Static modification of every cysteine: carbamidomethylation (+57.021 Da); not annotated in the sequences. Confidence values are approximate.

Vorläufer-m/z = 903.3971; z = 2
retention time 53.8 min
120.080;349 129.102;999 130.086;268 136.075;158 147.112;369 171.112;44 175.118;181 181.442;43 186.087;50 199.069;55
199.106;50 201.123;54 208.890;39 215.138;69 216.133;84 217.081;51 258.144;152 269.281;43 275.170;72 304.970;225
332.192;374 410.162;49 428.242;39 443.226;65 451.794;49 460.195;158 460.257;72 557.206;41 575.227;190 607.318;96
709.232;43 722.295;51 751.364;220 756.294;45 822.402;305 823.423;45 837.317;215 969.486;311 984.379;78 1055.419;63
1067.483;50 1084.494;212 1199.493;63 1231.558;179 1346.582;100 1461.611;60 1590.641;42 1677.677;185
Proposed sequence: KSEDDFDFAGSFQGQK 0.99
Mods: none; Chemical formula: C79H112N20O29; Mass error: -6.0 ppm; Matched intensity: 83%; Backbone bonds with an ion: 14 of 15; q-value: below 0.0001; Protein match: CCAAT/enhancer-binding protein zeta (Cebpz, P53569); Observed mass: 1804.780 Da; Order taken from the database: G10-S11
Fragment ions: 120.080 = F immonium, 129.102 = y1-H2O, 130.086 = y1-NH3, 147.112 = y1, 186.087 = internal QG, 199.069 = internal SE-H2O, 199.106 = b2-NH3, 216.133 = b2, 217.081 = internal SE, 258.144 = y2-NH3, 275.170 = y2, 332.192 = y3, 443.226 = y4-NH3, 460.195 = b4, 460.257 = y4, 557.206 = b5-H2O, 575.227 = b5, 607.318 = y5, 722.295 = b6, 751.364 = y7, 822.402 = y8, 837.317 = b7, 969.486 = y9, 984.379 = b8, 1055.419 = b9, 1067.483 = y10-NH3, 1084.494 = y10, 1199.493 = b11, 1231.558 = y11, 1346.582 = y12, 1461.611 = y13, 1590.641 = y14, 1677.677 = y15

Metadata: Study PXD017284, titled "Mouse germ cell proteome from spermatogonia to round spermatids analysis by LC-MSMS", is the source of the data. This one is from Mus musculus. The sample: material: male germ cells; fraction: fraction 1. Enzyme used for proteolysis: trypsin. Acquired on Q Exactive HF with HCD.